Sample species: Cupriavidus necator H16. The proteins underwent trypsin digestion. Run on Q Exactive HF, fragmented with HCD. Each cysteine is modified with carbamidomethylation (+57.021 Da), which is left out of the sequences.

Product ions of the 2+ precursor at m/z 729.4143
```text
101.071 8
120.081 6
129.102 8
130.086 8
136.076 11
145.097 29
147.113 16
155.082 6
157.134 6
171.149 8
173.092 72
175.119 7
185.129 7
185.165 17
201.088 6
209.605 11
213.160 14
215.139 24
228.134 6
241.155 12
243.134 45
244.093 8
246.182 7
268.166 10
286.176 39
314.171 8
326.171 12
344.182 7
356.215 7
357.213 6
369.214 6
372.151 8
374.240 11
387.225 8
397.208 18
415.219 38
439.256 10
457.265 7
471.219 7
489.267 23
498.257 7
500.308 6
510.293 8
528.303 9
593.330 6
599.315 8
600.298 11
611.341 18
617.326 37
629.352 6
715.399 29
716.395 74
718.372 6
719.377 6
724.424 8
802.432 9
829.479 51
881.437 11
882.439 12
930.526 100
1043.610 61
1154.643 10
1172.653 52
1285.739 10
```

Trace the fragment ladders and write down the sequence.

The precursor's neutral mass is 1456.814 Da, given m/z 729.4143 and charge 2+.

The y ions, taken from the C-terminus, build up from water plus a proton (19.018):
y1 147.113: +128.095 = K
y2 246.182: +99.069 = V
y3 374.240: +128.058 = Q
y4 489.267: +115.027 = D
y5 617.326: +128.059 = Q
y6 716.395: +99.069 = V
y7 829.479: +113.084 = L/I
y8 930.526: +101.047 = T
y9 1043.610: +113.084 = L/I
y10 1172.653: +129.043 = E
y11 1285.739: +113.086 = L/I
What is left from the last y ion to MH+: 172.08 = possibly A + T (order not shown)

The b ladder begins at 1.007 (a proton) and is read from the N-terminus:
b2 173.092: +172.085 = possibly A + T (order not shown)
b3 286.176: +113.084 = L/I
b4 415.219: +129.043 = E
b5 528.303: +113.084 = L/I
b6 629.352: +101.049 = T

Sequence with mass gaps: [172.085 Da]LELTLVQDQVK. L is written for L/I.

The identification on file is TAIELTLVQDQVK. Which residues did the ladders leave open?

Gap 172.085 -> TA (172.085)
The peptide's calculated mass is 1456.814 Da.

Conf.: 99%
Annotated peaks: {"101.071": "Q immonium", "129.102": "y1-H2O", "130.086": "y1-NH3", "145.097": "a2", "147.113": "y1", "155.082": "b2-H2O", "157.134": "int. AI-CO", "173.092": "b2", "185.129": "int. AI", "185.165": "int. LV-CO", "213.160": "int. LV", "215.139": "int. LT", "228.134": "int. VQ", "243.134": "int. IE", "244.093": "int. QD", "246.182": "y2", "268.166": "b3-H2O", "286.176": "b3", "314.171": "int. AIE", "326.171": "int. ELT-H2O", "344.182": "int. ELT", "356.215": "int. IEL", "357.213": "y3-NH3", "372.151": "int. QDQ", "374.240": "y3", "387.225": "a4", "397.208": "b4-H2O", "415.219": "b4", "457.265": "int. IELT", "471.219": "int. VQDQ", "489.267": "y4", "500.308": "a5", "510.293": "b5-H2O", "528.303": "b5", "599.315": "y5-H2O", "600.298": "y5-NH3", "611.341": "b6-H2O", "617.326": "y5", "629.352": "b6", "716.395": "y6", "724.424": "b7-H2O", "829.479": "y7", "930.526": "y8", "1043.610": "y9", "1154.643": "y10-H2O", "1172.653": "y10", "1285.739": "y11"}